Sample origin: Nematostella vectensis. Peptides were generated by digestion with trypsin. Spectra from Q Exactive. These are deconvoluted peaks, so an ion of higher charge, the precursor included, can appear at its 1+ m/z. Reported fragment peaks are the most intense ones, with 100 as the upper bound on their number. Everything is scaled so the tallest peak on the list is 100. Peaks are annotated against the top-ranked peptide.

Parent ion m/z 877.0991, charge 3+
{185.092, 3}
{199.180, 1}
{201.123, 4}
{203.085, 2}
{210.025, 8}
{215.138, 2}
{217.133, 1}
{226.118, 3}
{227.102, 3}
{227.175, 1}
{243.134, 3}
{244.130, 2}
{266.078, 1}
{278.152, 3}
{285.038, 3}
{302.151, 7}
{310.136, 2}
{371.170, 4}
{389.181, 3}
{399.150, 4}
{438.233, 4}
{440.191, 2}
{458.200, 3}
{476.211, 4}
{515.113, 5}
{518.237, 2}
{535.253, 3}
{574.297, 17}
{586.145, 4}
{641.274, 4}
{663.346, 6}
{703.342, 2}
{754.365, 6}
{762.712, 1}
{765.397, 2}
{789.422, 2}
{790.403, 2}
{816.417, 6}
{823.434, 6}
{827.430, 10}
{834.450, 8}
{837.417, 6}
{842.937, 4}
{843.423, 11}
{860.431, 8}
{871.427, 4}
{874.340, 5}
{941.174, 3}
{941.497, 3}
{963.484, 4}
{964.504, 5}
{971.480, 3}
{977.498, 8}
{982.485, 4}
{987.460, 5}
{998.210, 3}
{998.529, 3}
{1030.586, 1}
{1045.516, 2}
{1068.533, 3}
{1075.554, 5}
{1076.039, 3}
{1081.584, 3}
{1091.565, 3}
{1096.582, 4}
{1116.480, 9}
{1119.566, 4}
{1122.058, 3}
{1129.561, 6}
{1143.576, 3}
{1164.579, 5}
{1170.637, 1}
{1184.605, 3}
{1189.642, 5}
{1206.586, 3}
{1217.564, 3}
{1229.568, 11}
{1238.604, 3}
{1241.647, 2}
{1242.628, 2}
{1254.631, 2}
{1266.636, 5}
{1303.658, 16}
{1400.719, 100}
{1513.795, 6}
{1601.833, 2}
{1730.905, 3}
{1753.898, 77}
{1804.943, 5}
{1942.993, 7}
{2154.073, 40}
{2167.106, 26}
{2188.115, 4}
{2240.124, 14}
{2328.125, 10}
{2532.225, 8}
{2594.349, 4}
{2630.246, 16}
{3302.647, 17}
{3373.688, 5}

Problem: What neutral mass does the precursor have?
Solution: (m/z − 1.00728) × 3 = 2628.275 Da.

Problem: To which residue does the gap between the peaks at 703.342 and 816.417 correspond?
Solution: The step is 113.075; leucine or isoleucine (L/I) has residue mass 113.084 and matches it.

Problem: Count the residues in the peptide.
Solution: 24 amino acid residues.

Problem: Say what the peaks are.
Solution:
  574.297 y5
  703.342 y6 +E
  816.417 y7 +I
  963.484 y8 +F
  1303.658 y11 +PDK
  1400.719 y12 +P
  1513.795 y13 +L
  2154.073 y19
  2328.125 y21 +SS
  1164.579 y21++
  2532.225 y23 +GF
  1266.636 y23++
  302.151 b3 +PGF
  389.181 b4 +S
  476.211 b5 +S
  987.460 b10
  1116.480 b11 +E
  1229.568 b12 +L
  371.170 b4-H2O
  458.200 b5-H2O
  1068.533 b20-NH3++
  871.427 p-NH3+++
  310.136 int PPD
  399.150 int PDGE
  438.233 int PPDK
  641.274 int PDGELE

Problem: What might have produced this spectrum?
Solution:
1. PGFSSPDGELELPPDKFIEPSGWK - 0.99

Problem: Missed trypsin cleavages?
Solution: After K16; 1 in total.

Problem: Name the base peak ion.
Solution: Peak m/z 1400.719 -> y12: the last 12 residues (PPDKFIEPSGWK), charge 1+.

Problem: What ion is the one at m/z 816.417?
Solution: m/z 816.417 is y7: the last 7 residues (IEPSGWK), charge 1+.

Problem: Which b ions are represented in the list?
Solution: b3, b4, b5, b10, b11 and b12.